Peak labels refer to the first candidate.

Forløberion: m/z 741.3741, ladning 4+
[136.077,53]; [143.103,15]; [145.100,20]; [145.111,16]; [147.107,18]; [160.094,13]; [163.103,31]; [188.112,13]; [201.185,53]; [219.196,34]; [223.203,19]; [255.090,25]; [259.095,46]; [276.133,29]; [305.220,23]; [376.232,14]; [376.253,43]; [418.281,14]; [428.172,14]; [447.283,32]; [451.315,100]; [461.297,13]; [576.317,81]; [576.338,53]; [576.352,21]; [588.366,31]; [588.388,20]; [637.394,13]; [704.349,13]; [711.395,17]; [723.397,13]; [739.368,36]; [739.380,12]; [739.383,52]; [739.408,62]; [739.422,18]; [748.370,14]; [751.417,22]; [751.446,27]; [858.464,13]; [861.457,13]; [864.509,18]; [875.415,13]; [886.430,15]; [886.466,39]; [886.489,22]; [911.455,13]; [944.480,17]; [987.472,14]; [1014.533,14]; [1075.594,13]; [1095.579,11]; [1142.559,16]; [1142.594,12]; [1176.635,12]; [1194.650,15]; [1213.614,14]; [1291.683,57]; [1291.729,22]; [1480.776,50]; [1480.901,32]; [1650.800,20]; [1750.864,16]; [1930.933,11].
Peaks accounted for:
ion	m/z
y1	451.315
y8	1291.683
immonium Y	136.077
b3	576.338
b4	739.383
b1	376.253
b5	886.466
b2	447.283
y3	751.446
y2	588.388
y11	1650.800
y4	864.509
b13-H2O	1750.864
y7	1194.650
y3^2	376.232
b6	1014.533
b8	1213.614
y7-H2O	1176.635
b7	1142.594
y14-H2O	1930.933
First choice: [iTRAQ8plex]-AAEYFQQAVDEDPSNELYHK[iTRAQ8plex]
ID confidence: 0.99
PTMs: an iTRAQ 8-plex tag on the N-terminus and an iTRAQ 8-plex tag on K20
Calculated monoisotopic mass: 2961.4606 Da
Matched intensity: 38%
Cleavages seen: 15 of 19
Source protein: Mitochondrial import receptor subunit TOM20 (Ahy_B10g106081, A0A444X9R9)
Neutral mass: 2961.467 Da

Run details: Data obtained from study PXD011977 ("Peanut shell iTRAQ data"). Organism of origin: Arachis hypogaea. Conditions of this sample: run type: fraction series; material: shell; extract: high-pH reversed-phase peptide fraction; itraq channels: mixed treatment conditions. Digestion was done with trypsin. The instrument used was TripleTOF 5600.